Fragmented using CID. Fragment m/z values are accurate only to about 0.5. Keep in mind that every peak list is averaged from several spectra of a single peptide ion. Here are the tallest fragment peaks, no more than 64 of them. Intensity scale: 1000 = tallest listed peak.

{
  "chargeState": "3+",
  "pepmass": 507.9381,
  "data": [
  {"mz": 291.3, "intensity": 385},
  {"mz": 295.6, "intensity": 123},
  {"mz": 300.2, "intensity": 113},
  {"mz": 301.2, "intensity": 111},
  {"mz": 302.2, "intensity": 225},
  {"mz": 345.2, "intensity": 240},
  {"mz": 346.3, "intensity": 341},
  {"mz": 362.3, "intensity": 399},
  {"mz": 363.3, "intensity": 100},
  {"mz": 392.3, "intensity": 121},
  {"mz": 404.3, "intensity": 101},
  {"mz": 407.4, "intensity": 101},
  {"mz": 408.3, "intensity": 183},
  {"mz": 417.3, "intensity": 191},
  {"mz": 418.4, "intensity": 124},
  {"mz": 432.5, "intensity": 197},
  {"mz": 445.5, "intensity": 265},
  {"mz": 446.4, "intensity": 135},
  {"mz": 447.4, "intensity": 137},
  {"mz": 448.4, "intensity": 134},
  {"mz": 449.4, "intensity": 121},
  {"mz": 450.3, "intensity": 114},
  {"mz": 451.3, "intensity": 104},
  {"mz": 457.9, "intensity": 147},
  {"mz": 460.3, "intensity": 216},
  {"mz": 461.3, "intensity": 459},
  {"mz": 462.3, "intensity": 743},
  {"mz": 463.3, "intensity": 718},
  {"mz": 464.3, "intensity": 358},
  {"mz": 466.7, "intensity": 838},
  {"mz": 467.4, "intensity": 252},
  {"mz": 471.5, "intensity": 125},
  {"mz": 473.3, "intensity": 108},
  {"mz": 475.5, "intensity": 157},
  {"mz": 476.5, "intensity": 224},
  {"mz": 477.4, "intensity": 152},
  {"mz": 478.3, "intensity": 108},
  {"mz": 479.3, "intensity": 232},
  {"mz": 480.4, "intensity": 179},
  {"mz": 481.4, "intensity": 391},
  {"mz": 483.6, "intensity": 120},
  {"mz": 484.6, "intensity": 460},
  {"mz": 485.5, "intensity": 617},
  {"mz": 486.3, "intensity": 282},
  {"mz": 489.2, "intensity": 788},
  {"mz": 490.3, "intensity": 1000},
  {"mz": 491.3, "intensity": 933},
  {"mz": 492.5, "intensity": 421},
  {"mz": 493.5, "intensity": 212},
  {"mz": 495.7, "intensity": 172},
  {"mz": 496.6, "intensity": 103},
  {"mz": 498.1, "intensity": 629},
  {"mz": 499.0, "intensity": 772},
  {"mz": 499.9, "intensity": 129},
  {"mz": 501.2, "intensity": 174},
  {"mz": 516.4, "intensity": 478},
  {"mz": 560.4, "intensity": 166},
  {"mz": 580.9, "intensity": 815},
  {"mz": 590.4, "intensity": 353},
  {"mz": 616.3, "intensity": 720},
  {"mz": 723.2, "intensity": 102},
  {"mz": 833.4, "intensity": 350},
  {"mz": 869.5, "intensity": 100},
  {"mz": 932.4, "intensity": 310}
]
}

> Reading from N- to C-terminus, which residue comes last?
Lysine, symbol K.

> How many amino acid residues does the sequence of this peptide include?
Peptide length = 12 residues.

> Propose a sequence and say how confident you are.
1) [iTRAQ4plex]-TQDGGTEVVEAK[iTRAQ4plex] | 0.99

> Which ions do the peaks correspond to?
y1 (291.3); y2-17 or y5(2+) (345.2); a2 (346.3); y2 (362.3); y2 isotope (363.3); b7-18(2+) (408.3); b7(2+) (417.3); b8-18(2+) (457.9); y7(2+) (460.3); a3 (461.3); b8(2+) (466.7); y3-18 (473.3); b3 (489.2); y3 (491.3); b9(2+) (516.4); b10(2+) (580.9); y4 (590.4); b11(2+) (616.3); b7 (833.4); b8 (932.4)

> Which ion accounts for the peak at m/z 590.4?
The peak at m/z 590.4 is y4: the last 4 residues (VEAK), charge 1+.

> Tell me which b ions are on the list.
b3, b7, b8, b9, b10 and b11.

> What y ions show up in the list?
y1, y2, y3, y4 and y7.

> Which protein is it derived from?
Malate dehydrogenase 1, mitochondrial (At1g53240, Q9ZP06), residues 235 to 246; number of other genes with the same peptide: 1.